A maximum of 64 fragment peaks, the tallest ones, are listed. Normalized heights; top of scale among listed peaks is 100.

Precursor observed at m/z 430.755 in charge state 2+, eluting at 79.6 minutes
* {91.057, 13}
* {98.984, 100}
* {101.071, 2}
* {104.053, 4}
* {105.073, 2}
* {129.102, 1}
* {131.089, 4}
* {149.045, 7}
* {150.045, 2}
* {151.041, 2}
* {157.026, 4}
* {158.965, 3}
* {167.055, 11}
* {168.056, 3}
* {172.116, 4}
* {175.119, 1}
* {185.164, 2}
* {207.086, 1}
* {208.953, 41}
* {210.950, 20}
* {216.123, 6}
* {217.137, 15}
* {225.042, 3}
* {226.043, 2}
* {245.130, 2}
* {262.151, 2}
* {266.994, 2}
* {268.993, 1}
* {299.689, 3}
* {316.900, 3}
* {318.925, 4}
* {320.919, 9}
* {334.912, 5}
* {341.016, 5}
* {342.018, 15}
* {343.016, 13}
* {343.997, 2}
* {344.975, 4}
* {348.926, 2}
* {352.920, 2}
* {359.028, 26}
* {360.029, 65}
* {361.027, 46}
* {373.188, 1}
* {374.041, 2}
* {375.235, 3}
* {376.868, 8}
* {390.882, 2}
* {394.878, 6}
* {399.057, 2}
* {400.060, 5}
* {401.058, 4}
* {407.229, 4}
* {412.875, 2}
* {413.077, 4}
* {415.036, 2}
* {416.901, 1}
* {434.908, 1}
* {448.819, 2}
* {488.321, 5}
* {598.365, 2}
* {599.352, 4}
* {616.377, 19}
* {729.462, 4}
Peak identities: y1 +R = 175.119, y2 +S = 262.151, y3 +L = 375.235, y4 +I = 488.321, y5 +Q = 616.377, y6 +I = 729.462, b2 +MI = 245.130, b3 +Q = 373.188, b5 +IL = 599.352, y5-H2O = 598.365, y5-H2O 2+ = 299.689, a2 = 217.137, Imm-Q = 101.071, Imm-M = 104.053
Call: MIQILSR, 0.90
Formula: C37H69N11O10S
Bonds covered: 6 of 6
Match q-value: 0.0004
Source protein: ATP-dependent Clp protease, ATP-binding subunit (SPD_2022, A0A0H2ZP24)
Position in protein: 218-224
Species: Streptococcus pneumoniae
Measured neutral mass: 859.495 Da

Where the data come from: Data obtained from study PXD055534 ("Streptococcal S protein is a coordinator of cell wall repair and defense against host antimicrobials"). The biological source of the sample is Streptococcus pneumoniae D39. Sample conditions: strain: D39; material: cell lysate; medium: C+Y medium; time: exponential phase (OD600 0.2); extract: GFP-Trap pull-down. The peptides result from digestion with trypsin. Instrument = Orbitrap Exploris 480.